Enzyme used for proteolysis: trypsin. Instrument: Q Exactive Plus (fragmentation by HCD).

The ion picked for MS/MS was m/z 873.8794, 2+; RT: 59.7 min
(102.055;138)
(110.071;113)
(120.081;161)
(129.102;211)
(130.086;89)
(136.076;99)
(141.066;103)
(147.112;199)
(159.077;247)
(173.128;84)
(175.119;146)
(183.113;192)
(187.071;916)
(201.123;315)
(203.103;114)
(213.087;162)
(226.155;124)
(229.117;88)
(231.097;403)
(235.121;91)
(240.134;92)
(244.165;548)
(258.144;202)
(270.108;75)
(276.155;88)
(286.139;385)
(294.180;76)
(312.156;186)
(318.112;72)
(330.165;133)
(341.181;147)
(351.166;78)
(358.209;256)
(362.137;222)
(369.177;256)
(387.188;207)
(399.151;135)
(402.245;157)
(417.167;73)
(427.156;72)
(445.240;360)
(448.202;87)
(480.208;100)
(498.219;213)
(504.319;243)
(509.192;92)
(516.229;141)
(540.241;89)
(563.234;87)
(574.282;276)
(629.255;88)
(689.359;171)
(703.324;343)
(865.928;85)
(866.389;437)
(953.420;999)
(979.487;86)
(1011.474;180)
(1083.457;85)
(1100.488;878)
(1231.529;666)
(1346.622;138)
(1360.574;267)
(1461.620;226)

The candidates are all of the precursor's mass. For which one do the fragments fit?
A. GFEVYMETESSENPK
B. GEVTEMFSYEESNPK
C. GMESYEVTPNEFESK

The answer is B. Looking at matched b and y ions, we get 4 for A, 16 for B and 2 for C.

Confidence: 0.99
Fragment ions:
imm. E: 102.055
imm. F: 120.081
y1-H2O: 129.102
y1-NH3: 130.086
imm. Y: 136.076
y1: 147.112
a2: 159.077
int(VT-CO): 173.128
int(VT-H2O): 183.113
b2: 187.071
int(VT): 201.123
int(TE-CO): 203.103
int(TE-H2O): 213.087
y2-H2O: 226.155
int(EV): 229.117
int(TE): 231.097
y2: 244.165
a3: 258.144
b3: 286.139
int(EVT-H2O): 312.156
int(EVT): 330.165
y3-NH3: 341.181
y3: 358.209
int(TEM): 362.137
b4-H2O: 369.177
b4: 387.188
y4: 445.240
b5-H2O: 498.219
b5: 516.229
y5: 574.282
b6-H2O: 629.255
y6: 703.324
y7: 866.389
y8: 953.420
y9-NH3: 1083.457
y9: 1100.488
y10: 1231.529
y11: 1360.574
y12: 1461.620